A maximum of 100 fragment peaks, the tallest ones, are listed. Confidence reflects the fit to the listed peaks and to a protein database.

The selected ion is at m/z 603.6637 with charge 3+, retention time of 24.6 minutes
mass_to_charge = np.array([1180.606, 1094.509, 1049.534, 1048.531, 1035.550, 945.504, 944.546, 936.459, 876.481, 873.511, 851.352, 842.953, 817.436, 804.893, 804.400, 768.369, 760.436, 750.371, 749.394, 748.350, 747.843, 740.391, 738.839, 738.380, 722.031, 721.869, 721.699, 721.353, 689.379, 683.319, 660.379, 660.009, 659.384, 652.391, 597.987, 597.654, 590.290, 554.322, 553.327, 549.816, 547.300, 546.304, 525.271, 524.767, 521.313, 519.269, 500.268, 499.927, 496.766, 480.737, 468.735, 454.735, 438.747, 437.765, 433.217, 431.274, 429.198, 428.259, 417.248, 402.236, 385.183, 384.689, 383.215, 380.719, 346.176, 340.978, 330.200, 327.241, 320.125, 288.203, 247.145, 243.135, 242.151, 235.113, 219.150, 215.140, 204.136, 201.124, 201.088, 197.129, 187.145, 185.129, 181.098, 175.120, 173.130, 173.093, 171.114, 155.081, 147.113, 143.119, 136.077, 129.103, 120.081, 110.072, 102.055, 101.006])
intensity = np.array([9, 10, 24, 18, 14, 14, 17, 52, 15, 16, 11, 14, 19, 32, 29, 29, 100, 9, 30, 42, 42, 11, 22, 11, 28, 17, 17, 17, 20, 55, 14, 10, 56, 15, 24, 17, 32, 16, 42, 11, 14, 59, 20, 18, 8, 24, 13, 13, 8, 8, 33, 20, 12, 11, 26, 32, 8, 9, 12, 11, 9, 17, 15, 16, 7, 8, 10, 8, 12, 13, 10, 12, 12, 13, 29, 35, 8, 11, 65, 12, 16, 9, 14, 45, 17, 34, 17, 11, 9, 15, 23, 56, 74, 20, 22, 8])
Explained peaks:
175.120	y1
431.274	y3
546.304	y4
659.384	y5
330.200	y5++
760.436	y6
380.719	y6++
873.511	y7
944.546	y8
521.313	y9++
549.816	y10++
749.394	y13++
768.369	b7
384.689	b7++
433.217	b8++
936.459	b9
468.735	b9++
1049.534	b10
525.271	b10++
428.259	y7-H2O++
740.391	y13-H2O++
181.098	b2-H2O
750.371	b7-H2O
171.114	a2
597.654	p-H2O+++
597.987	p-NH3+++
320.125	internal-FDG
110.072	Imm-H
120.081	Imm-F
Potential peptides:
1) PTIHFDGPALTIDQKR	99%
Modified residues: none
Calculated monoisotopic mass: 1807.9581 Da
Precursor error: +6.2 ppm
Matched intensity: 39%
Backbone bonds with an ion: 10 of 15
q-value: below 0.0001
From protein: Interconverting Keto-and Enol-Groups (DEACI_1327, A0A8S0WMM8)
Taxon: Acididesulfobacillus acetoxydans
Measured neutral mass: 1807.969 Da
Order not fixed by the main ion series: P1-I3, H4-D6, Q14-K15
Likely also present: AEIEGEMGDSHVGLHAR, 3+, precursor 603.29. Ions: b2 201.088, y3 383.215, y6 652.391, y8 876.481, y10 1048.531

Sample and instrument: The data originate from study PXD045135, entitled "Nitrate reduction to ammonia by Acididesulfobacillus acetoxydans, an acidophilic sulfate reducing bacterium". Biological source: Acididesulfobacillus acetoxydans. Recorded for this sample: strain: DSM 29876; material: cells; medium: anoxic basal medium with glycerol and yeast extract; time: mid-exponential phase; treatment: nitrate as electron acceptor (20 mM nitrate). Digest: trypsin. Mass spectrometer: Orbitrap Exploris 480. Fragmentation method: HCD.